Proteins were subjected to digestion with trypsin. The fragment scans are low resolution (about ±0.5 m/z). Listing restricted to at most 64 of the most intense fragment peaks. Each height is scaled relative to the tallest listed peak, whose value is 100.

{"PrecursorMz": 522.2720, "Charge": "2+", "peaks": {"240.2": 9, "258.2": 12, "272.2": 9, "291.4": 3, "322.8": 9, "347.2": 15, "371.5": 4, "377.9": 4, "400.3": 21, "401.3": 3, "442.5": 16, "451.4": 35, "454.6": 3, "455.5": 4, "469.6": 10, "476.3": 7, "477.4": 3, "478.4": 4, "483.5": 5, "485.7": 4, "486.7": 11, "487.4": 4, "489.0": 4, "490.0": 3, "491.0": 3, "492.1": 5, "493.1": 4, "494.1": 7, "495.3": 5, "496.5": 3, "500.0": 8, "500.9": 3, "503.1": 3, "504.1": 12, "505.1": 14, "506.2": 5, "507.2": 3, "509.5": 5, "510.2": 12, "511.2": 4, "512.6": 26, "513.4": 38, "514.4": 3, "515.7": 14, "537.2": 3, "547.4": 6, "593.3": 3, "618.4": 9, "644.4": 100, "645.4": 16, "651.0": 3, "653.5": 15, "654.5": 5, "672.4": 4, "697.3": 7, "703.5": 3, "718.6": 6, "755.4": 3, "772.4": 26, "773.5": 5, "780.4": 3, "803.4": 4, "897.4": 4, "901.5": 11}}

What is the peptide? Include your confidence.
- AAEQPAESIK, firm, 99%

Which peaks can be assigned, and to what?
272.2 (b3), 322.8 (y6++), 347.2 (y3), 400.3 (b4), 401.3 (b4 13C), 442.5 (y8-H2O++), 451.4 (y8++), 476.3 (y4), 477.4 (y4 13C), 513.4 (p-H2O++), 547.4 (y5), 644.4 (y6), 645.4 (y6 13C), 697.3 (b7), 755.4 (y7-NH3), 772.4 (y7), 773.5 (y7 13C), 897.4 (b9), 901.5 (y8)

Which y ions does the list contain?
y3, y4, y5, y6, y7 and y8.

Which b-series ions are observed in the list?
b3, b4, b7 and b9.

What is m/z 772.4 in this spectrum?
m/z 772.4 is y7: the last 7 residues (QPAESIK), charge 1+.

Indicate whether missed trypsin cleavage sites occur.
None present.